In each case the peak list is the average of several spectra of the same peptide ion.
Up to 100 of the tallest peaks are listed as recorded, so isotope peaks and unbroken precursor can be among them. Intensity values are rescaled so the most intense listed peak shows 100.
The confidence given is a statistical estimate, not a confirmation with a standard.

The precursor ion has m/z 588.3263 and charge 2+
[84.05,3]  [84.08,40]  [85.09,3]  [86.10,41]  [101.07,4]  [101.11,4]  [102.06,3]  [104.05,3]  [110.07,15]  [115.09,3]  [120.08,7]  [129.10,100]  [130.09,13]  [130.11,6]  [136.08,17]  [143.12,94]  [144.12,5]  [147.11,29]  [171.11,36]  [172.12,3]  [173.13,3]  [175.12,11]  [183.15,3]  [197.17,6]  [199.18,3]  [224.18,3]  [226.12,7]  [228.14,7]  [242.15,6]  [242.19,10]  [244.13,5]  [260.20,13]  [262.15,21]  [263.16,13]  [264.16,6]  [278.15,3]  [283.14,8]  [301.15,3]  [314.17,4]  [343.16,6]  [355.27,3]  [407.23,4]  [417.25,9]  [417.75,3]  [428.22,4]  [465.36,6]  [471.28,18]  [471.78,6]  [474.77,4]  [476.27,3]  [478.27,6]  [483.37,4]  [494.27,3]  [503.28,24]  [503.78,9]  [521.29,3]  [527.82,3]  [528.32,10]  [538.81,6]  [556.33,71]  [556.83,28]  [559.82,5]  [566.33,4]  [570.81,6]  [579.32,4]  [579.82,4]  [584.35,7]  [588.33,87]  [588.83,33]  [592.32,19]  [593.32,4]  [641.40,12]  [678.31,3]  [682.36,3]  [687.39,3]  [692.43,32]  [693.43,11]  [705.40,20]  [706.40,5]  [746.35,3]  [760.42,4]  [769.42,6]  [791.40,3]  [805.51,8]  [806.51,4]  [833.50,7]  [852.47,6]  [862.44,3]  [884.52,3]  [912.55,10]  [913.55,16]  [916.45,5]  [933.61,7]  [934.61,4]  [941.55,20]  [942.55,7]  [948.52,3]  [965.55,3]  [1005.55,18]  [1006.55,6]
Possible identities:
* GIGDKINAM(ox)LK: almost certain
Elemental formula: C50H90N14O16S
Cleavages seen: 10 of 10
Residues the ladder does not order: none
Fragment annotation: 129.10 = y(1)-H2O, 143.12 = a(2), 588.33 = parent++, 556.33 = parent-CH4SO++, 86.10 = immonium L/I, 84.08 = immonium K-NH3, 171.11 = b(2), 588.83 = parent++ 13C, 147.11 = y(1), 556.83 = parent-CH4SO++ 13C, 503.28 = y(9)++, 705.40 = y(6), 941.55 = y(9)-CH4SO, 592.32 = y(5), 1005.55 = y(9), 471.28 = y(9)-CH4SO++, 130.09 = y(1)-NH3, 260.20 = y(2), 641.40 = y(6)-CH4SO, 528.32 = y(5)-CH4SO, 242.19 = y(2)-H2O, 417.25 = y(7)++, 503.78 = y(9)++ 13C, 833.50 = y(7), 228.14 = b(3), 942.55 = y(9)-CH4SO 13C, 584.35 = b(6), 1006.55 = y(9) 13C, 343.16 = b(4), 769.42 = b(8), 130.11 = y(1)-H2O 13C, 471.78 = y(9)-CH4SO++ 13C, 478.27 = y(4), 852.47 = b(9)-CH4SO, 706.40 = y(6) 13C, 559.82 = y(10)++, 144.12 = a(2) 13C, 916.45 = b(9), 407.23 = y(3), 579.32 = parent-H2O++, 474.77 = y(8)++, 566.33 = b(6)-H2O, 101.11 = immonium K, 593.32 = y(5) 13C, 579.82 = parent-H2O++ 13C, 104.05 = immonium M, 948.52 = y(8), 301.15 = int(GDK), 527.82 = y(10)-CH4SO++, 172.12 = b(2) 13C, 965.55 = b(10)-CH4SO, 884.52 = y(8)-CH4SO, 85.09 = immonium K-NH3 13C, 494.27 = y(9)-H2O++, 417.75 = y(7)++ 13C

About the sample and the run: Derived from Escherichia coli. The peptide ions were fragmented by HCD.